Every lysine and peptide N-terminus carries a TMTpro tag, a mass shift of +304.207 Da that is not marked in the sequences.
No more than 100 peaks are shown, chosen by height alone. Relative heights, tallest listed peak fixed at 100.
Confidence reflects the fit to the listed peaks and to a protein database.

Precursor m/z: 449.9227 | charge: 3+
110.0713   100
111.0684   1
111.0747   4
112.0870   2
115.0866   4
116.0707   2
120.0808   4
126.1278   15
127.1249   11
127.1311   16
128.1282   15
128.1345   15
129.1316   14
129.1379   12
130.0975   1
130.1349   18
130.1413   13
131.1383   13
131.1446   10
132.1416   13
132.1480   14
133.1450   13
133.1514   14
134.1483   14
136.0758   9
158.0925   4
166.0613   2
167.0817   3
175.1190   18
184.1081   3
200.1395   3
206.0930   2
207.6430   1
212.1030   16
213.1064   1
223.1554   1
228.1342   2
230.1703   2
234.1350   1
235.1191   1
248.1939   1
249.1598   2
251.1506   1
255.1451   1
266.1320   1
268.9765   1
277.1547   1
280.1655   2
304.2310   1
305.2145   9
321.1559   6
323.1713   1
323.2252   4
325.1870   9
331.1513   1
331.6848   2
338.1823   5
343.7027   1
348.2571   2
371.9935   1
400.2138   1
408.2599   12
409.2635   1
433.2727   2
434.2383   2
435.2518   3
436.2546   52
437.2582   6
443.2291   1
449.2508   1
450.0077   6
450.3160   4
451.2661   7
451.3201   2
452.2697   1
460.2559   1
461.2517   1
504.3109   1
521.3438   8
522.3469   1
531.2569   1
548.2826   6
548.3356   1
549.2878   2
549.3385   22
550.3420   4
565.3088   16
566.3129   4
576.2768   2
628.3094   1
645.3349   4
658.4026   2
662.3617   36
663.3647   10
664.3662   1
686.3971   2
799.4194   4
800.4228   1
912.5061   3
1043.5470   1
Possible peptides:
1. MIHPNLYR 0.99
PTMs: only the fixed ones; Molecular formula: C55[13C]7H99N15[15N]2O14S; Monoisotopic mass: 1346.7454 Da; Share of listed intensity explained: 90%; Bond coverage: 6 of 7; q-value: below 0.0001; Protein: Protein transport protein Sec24B (SEC24B, O95487); Protein positions: 1116-1123; Species: Homo sapiens; Measured neutral mass: 1346.746 Da; Order not shown by the fragments: N5-L6
Peaks accounted for:
y1: 175.1190
y2: 338.1823
y4: 565.3088
y5: 662.3617
y5^2: 331.6848
y6: 799.4194
y6^2: 400.2138
y7: 912.5061
b1: 436.2546
b2: 549.3385
b3: 686.3971
b3^2: 343.7027
y1-NH3: 158.0925
y2-NH3: 321.1559
y3-NH3: 434.2383
y4-NH3: 548.2826
y5-NH3: 645.3349
y5-NH3^2: 323.1713
a1: 408.2599
a2: 521.3438
a3: 658.4026
int(PN-CO): 184.1081
int(NL-CO): 200.1395
int(PN): 212.1030
int(IH-CO): 223.1554
int(NL): 228.1342
int(HP): 235.1191
int(LY-CO): 249.1598
int(IH): 251.1506
int(LY): 277.1547
int(PNL): 325.1870
imm H: 110.0713
imm R-NH3: 112.0870
imm Y: 136.0758
cleaved tag: 305.2145
reporter: 126.1278
reporter: 127.1249
reporter: 127.1311
reporter: 128.1282
reporter: 128.1345
reporter: 129.1316
reporter: 129.1379
reporter: 130.1349
reporter: 130.1413
reporter: 131.1383
reporter: 131.1446
reporter: 132.1416
reporter: 132.1480
reporter: 133.1450
reporter: 133.1514
reporter: 134.1483
imm H isotope: 111.0747
int(PN) isotope: 213.1064
a1 isotope: 409.2635
b1 isotope: 437.2582
a2 isotope: 522.3469
y4-NH3 isotope: 549.2878
b2 isotope: 550.3420
y4 isotope: 566.3129
y5 isotope: 663.3647
y5 2nd isotope: 664.3662
y6 isotope: 800.4228

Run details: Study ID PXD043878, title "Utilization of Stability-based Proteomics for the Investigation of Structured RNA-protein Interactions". Sample from Homo sapiens. Sample details: strain: LNCaP; material: nuclear lysate. The digesting enzyme was trypsin. How were the spectra acquired? On Orbitrap Exploris 480, using HCD.